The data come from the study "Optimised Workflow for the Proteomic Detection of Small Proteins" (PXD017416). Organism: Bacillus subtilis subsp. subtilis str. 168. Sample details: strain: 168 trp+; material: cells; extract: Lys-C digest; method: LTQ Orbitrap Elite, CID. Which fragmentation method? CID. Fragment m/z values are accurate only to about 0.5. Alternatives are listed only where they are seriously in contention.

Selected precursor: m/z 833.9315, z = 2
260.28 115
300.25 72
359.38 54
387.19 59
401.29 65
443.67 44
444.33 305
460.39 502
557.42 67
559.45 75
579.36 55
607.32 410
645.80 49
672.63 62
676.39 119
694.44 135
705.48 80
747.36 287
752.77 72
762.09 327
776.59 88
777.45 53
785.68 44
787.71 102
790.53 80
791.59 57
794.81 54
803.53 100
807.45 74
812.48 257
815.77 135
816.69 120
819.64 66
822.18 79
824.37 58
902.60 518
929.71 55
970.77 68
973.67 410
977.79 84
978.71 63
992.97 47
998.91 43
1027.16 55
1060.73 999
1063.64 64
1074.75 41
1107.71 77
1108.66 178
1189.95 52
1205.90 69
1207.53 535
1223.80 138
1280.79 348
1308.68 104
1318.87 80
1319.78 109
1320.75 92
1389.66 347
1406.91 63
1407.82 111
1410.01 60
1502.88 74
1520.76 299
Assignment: [+43.0058]-TLEGYSADDLVTVLK, probability 0.90
Theoretical neutral mass: 1665.8461 Da | Mass error: +1.4 ppm | Matched intensity: 67% | Bonds covered: 14 of 14 | Species: Bacillus subtilis | Precursor neutral mass: 1665.848 Da
Marked peaks: 1060.73 is y10; 1207.53 is b11; 902.60 is y8; 460.39 is y4; 607.32 is b5; 973.67 is y9; 1280.79 is y12; 762.09 is y14^2; 444.33 is b4; 1520.76 is b14; 747.36 is b7-H2O; 1108.66 is b10; 1223.80 is y11; 694.44 is b6; 676.39 is b6-H2O; 260.28 is y2; 1407.82 is b13; 1308.68 is b12; 787.71 is y7; 705.48 is y13^2; 559.45 is y5; 1502.88 is b14-H2O; 672.63 is y6; 387.19 is b3; 579.36 is a5